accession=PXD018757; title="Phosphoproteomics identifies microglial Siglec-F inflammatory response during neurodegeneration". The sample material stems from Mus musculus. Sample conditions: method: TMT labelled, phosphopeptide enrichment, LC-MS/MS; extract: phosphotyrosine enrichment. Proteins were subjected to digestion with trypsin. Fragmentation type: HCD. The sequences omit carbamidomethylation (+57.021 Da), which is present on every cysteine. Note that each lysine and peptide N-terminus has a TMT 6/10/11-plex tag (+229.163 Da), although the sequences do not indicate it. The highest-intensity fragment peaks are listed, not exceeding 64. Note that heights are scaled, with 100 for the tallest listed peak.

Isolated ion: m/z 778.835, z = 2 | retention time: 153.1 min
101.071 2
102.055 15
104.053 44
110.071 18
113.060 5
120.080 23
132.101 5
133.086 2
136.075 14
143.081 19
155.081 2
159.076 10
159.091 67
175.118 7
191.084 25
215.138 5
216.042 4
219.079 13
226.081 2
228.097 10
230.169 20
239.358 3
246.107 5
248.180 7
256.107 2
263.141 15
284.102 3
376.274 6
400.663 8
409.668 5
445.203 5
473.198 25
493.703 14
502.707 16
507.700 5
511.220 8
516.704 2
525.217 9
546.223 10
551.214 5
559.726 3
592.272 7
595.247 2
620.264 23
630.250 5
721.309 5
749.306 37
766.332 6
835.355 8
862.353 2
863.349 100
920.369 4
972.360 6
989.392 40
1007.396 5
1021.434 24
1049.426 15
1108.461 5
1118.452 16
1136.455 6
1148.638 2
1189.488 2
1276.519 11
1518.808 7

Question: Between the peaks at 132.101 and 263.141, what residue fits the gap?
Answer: Gap: 131.040 | Match: methionine (M) | Residue mass: 131.040

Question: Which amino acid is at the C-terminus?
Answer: Leucine or isoleucine, L/I.

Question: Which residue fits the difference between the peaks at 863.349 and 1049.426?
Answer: Between the peaks lies a gap of 186.077, matching tryptophan (W), for which the residue mass is 186.079.

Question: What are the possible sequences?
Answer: Y[+79.9663]FENWSASMI
Conf.: 99%

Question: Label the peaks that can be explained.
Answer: 132.101 is y1 +I; 263.141 is y2 +M; 473.198 is b1 +Y[+79.9663]; 620.264 is b2 +F; 749.306 is b3 +E; 863.349 is b4 +N; 1049.426 is b5 +W; 1136.455 is b6 +S; 920.369 is y8-NH3; 1118.452 is b6-H2O; 1189.488 is b7-H2O; 1276.519 is b8-H2O; 445.203 is a1; 592.272 is a2; 721.309 is a3; 835.355 is a4; 1021.434 is a5; 1108.461 is a6; 159.076 is SA internal; 191.084 is SM-CO internal; 219.079 is SM internal; 228.097 is SAS-H2O internal; 246.107 is SAS internal; 102.055 is imm. E; 104.053 is imm. M; 120.080 is imm. F; 136.075 is imm. Y; 159.091 is imm. W; 216.042 is imm. Y(ph); 230.169 is cleaved tag

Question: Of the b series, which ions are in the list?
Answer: b1, b2, b3, b4, b5 and b6.

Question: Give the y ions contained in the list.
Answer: y1 and y2.